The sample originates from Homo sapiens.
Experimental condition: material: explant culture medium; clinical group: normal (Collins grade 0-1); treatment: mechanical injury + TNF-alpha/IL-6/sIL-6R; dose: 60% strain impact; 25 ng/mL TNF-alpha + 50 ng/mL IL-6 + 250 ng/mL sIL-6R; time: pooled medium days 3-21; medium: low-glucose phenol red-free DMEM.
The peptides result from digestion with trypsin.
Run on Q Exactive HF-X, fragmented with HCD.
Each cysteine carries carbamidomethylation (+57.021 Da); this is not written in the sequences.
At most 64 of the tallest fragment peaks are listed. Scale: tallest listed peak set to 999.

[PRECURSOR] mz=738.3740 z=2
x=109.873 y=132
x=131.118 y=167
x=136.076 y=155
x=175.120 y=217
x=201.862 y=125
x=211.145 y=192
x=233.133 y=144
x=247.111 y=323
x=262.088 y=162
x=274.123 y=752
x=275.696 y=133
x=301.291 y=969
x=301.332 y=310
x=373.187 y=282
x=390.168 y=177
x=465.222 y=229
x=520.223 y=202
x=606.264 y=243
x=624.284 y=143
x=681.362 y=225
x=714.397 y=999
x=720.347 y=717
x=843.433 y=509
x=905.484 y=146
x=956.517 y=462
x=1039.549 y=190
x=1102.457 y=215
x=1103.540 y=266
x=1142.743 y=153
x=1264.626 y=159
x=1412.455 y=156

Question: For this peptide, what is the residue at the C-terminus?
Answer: R = arginine.

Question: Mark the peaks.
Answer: 175.120 = y1 +R | 714.397 = y7 | 843.433 = y8 +E | 956.517 = y9 +I | 274.123 = b2 +SW | 373.187 = b3 +V | 520.223 = b4 +M(+15.99) | 1039.549 = y10-CH4SO | 390.168 = int(M(+15.99)IE)

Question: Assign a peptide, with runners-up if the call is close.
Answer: {"SWVM(+15.99)IEPSGAVQR": "very strong, 99%"}

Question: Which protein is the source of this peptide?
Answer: Matrix-remodeling-associated protein 5 (MXRA5, Q9NR99), residues 475 to 487.

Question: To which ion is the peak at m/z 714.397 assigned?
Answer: The ion y7 gives the peak at m/z 714.397; it corresponds to the last 7 residues (PSGAVQR), charge 1+.

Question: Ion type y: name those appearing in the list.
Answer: y1, y7, y8 and y9.

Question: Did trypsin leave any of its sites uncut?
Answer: None.